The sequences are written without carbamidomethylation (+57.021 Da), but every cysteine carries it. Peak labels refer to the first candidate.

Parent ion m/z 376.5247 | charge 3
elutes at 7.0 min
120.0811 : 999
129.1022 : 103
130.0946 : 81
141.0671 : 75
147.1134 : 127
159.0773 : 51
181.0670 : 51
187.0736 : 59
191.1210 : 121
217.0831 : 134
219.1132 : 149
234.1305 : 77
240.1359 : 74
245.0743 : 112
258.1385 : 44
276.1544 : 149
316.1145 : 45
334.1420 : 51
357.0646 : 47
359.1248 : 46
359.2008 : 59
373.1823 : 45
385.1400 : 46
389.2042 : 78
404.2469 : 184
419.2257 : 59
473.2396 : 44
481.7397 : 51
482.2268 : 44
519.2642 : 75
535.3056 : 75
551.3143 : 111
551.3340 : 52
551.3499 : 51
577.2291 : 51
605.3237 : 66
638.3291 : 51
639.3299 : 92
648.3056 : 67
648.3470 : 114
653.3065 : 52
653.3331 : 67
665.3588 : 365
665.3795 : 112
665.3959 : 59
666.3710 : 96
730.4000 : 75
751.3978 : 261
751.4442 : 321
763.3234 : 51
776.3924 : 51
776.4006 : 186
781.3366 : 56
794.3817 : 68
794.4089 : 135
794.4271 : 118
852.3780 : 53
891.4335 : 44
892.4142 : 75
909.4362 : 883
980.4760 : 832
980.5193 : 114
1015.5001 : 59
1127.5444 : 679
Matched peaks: 120.0811 F immonium | 129.1022 y1-H2O | 147.1134 y1 | 159.0773 AD-CO internal | 187.0736 AD internal | 191.1210 a2 | 219.1132 b2 | 276.1544 y2 | 316.1145 ADE internal | 334.1420 b3 | 404.2469 y3 | 481.7397 y8-H2O²⁺ | 482.2268 y8-NH3²⁺ | 551.3143 y4 | 577.2291 b5 | 648.3470 y5-NH3 | 665.3588 y5 | 776.3924 y6-H2O | 794.4089 y6 | 852.3780 b7 | 891.4335 y7-H2O | 892.4142 y7-NH3 | 909.4362 y7 | 980.4760 y8 | 1127.5444 precursor
First choice: FADENFKEK (0.90)
Calculated mass: 1126.5295 Da; Precursor mass error: +20.2 ppm; Matched intensity: 63%; Bonds covered: 8 of 8

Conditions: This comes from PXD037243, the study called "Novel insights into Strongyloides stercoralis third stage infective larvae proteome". Organism: Strongyloides stercoralis. Recorded for this sample: material: infective third-stage larvae (iL3); time: 3 days agar plate culture; extract: RapiGest SF in TEAB lysate, tryptic digest. Cleavage enzyme: trypsin. The data come from TripleTOF 5600.